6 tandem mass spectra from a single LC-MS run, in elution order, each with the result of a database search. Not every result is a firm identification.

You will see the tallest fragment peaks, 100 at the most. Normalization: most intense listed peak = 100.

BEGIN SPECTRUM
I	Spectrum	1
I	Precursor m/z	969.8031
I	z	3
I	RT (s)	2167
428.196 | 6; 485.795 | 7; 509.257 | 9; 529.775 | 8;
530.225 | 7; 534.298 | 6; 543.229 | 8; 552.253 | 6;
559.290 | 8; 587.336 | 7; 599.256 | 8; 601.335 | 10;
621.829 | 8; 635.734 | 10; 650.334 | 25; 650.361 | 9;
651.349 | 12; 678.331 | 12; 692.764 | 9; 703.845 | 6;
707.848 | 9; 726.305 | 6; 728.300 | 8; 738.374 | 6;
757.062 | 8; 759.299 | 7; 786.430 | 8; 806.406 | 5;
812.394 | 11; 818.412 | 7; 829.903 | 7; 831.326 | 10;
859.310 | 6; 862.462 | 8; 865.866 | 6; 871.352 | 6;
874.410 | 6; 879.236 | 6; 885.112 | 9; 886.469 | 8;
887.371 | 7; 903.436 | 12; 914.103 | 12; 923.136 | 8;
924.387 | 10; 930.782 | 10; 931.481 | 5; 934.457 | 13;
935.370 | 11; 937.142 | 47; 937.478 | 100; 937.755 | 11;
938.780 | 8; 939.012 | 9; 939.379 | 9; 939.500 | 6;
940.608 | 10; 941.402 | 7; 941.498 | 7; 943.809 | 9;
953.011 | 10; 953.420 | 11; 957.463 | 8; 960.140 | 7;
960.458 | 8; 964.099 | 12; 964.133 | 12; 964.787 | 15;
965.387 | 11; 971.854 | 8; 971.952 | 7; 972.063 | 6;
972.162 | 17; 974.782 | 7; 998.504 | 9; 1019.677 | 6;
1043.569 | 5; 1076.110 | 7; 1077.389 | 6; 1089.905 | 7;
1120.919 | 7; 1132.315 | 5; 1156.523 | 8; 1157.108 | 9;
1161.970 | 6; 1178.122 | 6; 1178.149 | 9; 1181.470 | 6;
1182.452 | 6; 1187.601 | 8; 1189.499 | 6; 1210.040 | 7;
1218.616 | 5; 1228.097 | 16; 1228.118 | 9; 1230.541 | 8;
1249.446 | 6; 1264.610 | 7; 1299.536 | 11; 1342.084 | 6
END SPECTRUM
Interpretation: SGYFPSSSVKPC[+57.0215]PVDGRPPISRPPS[+79.9663]R
Certainty: 50%
Other candidates: SGYFPSSSVKPC[+57.0215]PVDGRPPIS[+79.9663]RPPSR 35%
The doubt is over which residue is modified.
Source protein: Guanine nucleotide exchange factor VAV2 (VAV2, P52735); Species: Homo sapiens; Precursor neutral mass: 2906.387 Da
What each peak is, taking the likeliest candidate:
* 937.478 = parent-H3PO4^3+i
* 937.142 = parent-H3PO4^3
* 650.334 = y11^2
* 934.457 = y16^2
* 964.133 = parent-NH3^3
* 998.504 = y17^2
* 707.848 = y12^2
* 621.829 = y10^2
* 552.253 = b5
* 726.305 = b7
* 1178.122 = y22-H3PO4^2
* 1218.616 = y22-NH3^2

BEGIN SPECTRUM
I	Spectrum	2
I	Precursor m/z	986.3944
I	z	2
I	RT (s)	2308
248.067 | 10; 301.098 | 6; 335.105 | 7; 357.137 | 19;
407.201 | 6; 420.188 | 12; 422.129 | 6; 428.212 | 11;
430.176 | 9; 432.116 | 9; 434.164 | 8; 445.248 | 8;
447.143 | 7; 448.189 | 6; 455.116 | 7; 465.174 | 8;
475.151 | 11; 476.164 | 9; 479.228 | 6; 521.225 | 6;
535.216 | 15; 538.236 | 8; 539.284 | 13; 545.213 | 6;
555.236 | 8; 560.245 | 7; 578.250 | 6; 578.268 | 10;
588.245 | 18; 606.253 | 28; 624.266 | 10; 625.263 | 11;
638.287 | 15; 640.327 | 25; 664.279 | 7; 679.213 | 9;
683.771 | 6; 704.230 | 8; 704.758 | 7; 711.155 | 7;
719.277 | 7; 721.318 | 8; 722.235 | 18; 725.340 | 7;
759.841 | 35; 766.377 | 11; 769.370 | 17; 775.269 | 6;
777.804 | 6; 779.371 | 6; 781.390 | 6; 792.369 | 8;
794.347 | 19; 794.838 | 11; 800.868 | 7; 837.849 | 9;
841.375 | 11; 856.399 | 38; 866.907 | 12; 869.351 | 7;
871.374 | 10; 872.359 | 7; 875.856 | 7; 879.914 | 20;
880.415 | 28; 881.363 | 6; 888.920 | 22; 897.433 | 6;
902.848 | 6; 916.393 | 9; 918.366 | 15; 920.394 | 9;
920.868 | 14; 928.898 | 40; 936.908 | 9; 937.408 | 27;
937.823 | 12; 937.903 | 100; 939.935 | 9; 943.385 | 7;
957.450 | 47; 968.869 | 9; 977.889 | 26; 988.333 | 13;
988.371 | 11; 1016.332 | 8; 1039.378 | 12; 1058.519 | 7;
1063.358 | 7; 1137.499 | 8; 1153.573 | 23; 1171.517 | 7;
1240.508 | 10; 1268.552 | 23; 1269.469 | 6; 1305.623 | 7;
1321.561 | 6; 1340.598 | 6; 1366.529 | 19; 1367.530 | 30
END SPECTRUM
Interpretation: LSSC[+57.0215]SAPTETHSLS[+79.9663]WDN
Certainty: 55%
Other candidates: LSSC[+57.0215]SAPTETHS[+79.9663]LSWDN 25%; LSSC[+57.0215]SAPTET[+79.9663]HSLSWDN 15%
The doubt is over which residue is modified.
Source protein: C-C chemokine receptor type 10 (CCR10, P46092); Species: Homo sapiens; Precursor neutral mass: 1970.774 Da
What each peak is, taking the likeliest candidate:
* 1367.530 = y11+i
* 606.253 = b6
* 937.408 = parent-H3PO4^2
* 977.889 = parent-NH3^2
* 1268.552 = y11-H3PO4
* 1366.529 = y11
* 588.245 = b6-H2O
* 535.216 = b5
* 420.188 = a4
* 1039.378 = y8
* 871.374 = b16-H3PO4^2
* 1240.508 = b12-H2O
* 430.176 = b4-H2O
* 434.164 = y3
* 1171.517 = b11
* 719.277 = y12^2
* 1269.469 = y10
* 448.189 = b4
* 683.771 = y11^2

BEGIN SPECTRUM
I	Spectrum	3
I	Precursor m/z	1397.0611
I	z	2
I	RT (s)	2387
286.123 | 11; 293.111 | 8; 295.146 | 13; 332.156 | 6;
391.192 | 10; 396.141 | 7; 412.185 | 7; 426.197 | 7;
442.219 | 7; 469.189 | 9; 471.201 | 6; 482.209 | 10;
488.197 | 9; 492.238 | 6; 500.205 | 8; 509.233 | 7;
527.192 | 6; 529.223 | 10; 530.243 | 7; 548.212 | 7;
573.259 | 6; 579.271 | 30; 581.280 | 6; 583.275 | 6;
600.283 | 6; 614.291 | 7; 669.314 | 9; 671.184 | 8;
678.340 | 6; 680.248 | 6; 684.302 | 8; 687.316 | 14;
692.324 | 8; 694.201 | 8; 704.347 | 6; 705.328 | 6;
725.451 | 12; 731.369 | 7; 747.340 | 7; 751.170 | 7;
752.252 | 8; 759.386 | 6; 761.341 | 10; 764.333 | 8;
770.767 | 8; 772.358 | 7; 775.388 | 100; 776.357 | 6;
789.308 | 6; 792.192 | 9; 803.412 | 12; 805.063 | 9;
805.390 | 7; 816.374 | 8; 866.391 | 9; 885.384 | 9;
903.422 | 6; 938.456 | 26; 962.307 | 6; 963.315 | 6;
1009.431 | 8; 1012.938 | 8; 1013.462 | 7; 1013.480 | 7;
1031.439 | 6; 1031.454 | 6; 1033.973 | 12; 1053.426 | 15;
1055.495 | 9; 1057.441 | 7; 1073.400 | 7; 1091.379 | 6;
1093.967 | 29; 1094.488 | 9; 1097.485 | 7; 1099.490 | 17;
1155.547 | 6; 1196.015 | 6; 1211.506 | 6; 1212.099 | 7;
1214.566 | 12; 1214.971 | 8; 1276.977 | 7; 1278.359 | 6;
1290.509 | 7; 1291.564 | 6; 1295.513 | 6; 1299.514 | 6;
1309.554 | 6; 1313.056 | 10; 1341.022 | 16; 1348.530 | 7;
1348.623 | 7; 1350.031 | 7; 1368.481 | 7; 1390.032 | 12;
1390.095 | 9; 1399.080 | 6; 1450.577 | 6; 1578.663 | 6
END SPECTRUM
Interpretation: EIEDLSQSQSPES[+79.9663]ETDYPVSTDTR
Certainty: 50%
Other candidates: EIEDLSQSQSPESET[+79.9663]DYPVSTDTR 40%; EIEDLSQSQS[+79.9663]PESETDYPVSTDTR 10%
The doubt is over which residue is modified.
Source protein: Neurobeachin (NBEA, Q8NFP9); Species: Homo sapiens; Precursor neutral mass: 2792.108 Da
What each peak is, taking the likeliest candidate:
* 775.388 = y7
* 579.271 = y5
* 938.456 = y8
* 1099.490 = b10-H2O
* 687.316 = b6
* 1214.566 = b11
* 391.192 = y3
* 669.314 = b6-H2O
* 469.189 = b4-H2O
* 885.384 = b8-NH3
* 678.340 = y6
* 1211.506 = y21^2
* 492.238 = y4
* 1578.663 = y14-H3PO4
* 600.283 = b5
* 1450.577 = y12

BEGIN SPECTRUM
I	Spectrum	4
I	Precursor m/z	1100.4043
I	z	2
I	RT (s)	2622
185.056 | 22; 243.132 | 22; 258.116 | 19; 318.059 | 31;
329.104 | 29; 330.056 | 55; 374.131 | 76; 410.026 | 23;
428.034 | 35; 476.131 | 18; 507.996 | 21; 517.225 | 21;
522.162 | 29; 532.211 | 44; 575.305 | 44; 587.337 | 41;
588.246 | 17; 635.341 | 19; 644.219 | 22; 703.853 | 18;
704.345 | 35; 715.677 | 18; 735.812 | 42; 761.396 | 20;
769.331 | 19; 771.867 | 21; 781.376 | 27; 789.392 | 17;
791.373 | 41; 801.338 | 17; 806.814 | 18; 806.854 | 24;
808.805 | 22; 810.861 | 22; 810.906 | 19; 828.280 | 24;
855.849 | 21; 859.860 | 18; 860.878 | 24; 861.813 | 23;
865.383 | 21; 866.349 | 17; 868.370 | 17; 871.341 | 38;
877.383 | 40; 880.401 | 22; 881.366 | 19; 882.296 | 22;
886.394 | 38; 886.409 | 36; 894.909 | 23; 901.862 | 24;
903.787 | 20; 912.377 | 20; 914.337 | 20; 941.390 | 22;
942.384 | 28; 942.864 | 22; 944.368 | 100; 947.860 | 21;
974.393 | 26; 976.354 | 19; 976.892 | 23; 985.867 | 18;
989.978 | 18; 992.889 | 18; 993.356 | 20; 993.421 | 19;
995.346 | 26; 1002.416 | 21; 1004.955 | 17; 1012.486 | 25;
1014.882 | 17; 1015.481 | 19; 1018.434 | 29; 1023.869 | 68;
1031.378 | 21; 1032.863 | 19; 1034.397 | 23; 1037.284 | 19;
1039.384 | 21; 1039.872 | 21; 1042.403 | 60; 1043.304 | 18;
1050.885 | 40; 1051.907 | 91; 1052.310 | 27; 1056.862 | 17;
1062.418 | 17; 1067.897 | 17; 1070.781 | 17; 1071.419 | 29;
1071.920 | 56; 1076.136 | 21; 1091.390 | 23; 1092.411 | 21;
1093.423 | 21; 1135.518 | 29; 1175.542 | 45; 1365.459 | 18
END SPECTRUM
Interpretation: DSGNWDT[+79.9663]SGS[+79.9663]ELSEGELEK
Certainty: 20%
Other candidates: DSGNWDTS[+79.9663]GS[+79.9663]ELSEGELEK 20%; DSGNWDT[+79.9663]S[+79.9663]GSELSEGELEK 10%
The doubt is over which residue is modified.
Precursor neutral mass: 2198.794 Da
What each peak is, taking the likeliest candidate:
* 374.131 = b4
* 575.305 = y5
* 791.373 = y7
* 704.345 = y6
* 1034.397 = y18-NH3^2
* 1091.390 = parent-H2O^2
* 185.056 = b2-H2O
* 1015.481 = y9-H2O

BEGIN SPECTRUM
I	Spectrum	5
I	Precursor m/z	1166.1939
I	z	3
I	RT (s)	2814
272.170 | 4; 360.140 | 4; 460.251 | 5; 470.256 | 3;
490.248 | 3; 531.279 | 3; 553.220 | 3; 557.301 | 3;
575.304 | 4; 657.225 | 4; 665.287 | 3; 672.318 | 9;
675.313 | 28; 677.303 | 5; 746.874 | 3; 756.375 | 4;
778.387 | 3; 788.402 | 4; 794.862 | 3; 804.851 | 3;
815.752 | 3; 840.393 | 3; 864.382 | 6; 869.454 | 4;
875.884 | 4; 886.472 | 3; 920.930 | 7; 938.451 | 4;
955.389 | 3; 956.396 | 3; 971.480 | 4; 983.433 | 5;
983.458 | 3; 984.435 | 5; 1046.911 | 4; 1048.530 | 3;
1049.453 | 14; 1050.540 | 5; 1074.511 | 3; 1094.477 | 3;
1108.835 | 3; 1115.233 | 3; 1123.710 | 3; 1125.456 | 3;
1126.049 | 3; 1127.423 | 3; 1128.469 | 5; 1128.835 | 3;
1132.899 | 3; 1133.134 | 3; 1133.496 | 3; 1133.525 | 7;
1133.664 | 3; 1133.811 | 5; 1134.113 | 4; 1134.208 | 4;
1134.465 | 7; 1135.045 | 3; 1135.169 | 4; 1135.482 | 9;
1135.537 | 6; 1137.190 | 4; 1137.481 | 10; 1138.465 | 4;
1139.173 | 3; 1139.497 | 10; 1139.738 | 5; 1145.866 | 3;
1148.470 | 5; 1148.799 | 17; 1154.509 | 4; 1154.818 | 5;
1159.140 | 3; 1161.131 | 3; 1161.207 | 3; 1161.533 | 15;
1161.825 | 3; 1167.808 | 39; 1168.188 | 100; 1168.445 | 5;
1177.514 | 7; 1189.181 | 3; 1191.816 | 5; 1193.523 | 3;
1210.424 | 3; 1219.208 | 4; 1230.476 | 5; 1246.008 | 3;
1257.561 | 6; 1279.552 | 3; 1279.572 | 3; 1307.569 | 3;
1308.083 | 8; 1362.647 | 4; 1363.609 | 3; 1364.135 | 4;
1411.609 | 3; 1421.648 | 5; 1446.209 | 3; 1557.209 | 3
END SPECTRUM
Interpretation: KGEEVEPAPIVDSGTVSDQDSC[+57.0215]LQS[+79.9663]LPDC[+57.0215]GVK
Certainty: 85%
Other candidates: none found
Share of listed intensity explained: 14%; Source protein: A-kinase anchor protein 13 (AKAP13, Q12802); Species: Homo sapiens; Precursor neutral mass: 3495.560 Da; Order taken from the database: K1-E6, P7-A8, P9-I10, D12-Q24, P27-K32
What each peak is:
* 675.313 = y6
* 672.318 = b6
* 1133.525 = parent-H3PO4^3
* 1050.540 = b10
* 1362.647 = b26-H3PO4^2
* 788.402 = y7
* 1364.135 = y26-H3PO4^2
* 575.304 = b11^2
* 956.396 = y8+i
* 746.874 = b15-NH3^2
* 840.393 = b8
* 955.389 = y8
* 794.862 = y14-H3PO4^2
* 1411.609 = b26^2

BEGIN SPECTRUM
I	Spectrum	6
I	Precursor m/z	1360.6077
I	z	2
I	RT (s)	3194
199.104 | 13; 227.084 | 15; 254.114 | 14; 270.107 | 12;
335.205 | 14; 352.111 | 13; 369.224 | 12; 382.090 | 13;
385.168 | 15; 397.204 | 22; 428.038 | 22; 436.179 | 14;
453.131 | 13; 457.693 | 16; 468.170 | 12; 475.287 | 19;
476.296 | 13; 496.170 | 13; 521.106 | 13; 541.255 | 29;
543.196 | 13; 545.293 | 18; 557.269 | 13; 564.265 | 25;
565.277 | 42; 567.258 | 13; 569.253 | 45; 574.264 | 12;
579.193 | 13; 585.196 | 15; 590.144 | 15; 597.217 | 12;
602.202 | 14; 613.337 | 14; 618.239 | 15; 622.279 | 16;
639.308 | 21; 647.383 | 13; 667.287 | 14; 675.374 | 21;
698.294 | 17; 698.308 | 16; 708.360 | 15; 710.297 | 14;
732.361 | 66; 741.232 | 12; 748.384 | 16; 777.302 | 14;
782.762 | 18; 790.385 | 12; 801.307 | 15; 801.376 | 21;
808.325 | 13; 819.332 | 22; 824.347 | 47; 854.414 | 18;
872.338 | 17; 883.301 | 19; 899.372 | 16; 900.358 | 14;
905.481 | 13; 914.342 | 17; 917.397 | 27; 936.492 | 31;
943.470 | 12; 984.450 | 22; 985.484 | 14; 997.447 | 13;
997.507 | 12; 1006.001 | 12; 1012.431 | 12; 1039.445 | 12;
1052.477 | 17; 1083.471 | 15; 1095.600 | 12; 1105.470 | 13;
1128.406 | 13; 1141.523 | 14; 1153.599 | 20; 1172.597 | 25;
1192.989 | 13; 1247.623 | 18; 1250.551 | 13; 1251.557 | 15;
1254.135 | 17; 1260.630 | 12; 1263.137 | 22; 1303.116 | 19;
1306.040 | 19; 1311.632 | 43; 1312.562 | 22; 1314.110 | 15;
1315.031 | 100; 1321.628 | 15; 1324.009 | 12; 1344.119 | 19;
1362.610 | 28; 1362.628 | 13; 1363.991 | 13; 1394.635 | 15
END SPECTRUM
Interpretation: KS[+79.9663]SVDLNQVSMLSPAALS[+79.9663]PASSSQR
Certainty: 40%
Other candidates: KSS[+79.9663]VDLNQVSMLSPAALS[+79.9663]PASSSQR 35%; KSSVDLNQVSMLS[+79.9663]PAALS[+79.9663]PASSSQR 10%
The doubt is over which residue is modified.
Source protein: Transcription factor SPT20 homolog (SUPT20H, Q8NEM7); Species: Homo sapiens; Precursor neutral mass: 2719.201 Da
What each peak is, taking the likeliest candidate:
* 732.361 = y7
* 824.347 = b7
* 1311.632 = parent-H3PO4^2
* 564.265 = y5
* 801.376 = y8-H3PO4
* 1153.599 = y12-H3PO4
* 854.414 = b8-H3PO4
* 1083.471 = y10
* 1251.557 = y12
* 710.297 = b6
* 985.484 = y10-H3PO4
* 997.447 = y19-NH3^2
* 597.217 = b5
* 1012.431 = y9

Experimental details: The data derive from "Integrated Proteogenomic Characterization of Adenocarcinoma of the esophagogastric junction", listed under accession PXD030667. Organism: Homo sapiens. Digested with trypsin. The instrument used was autoflex.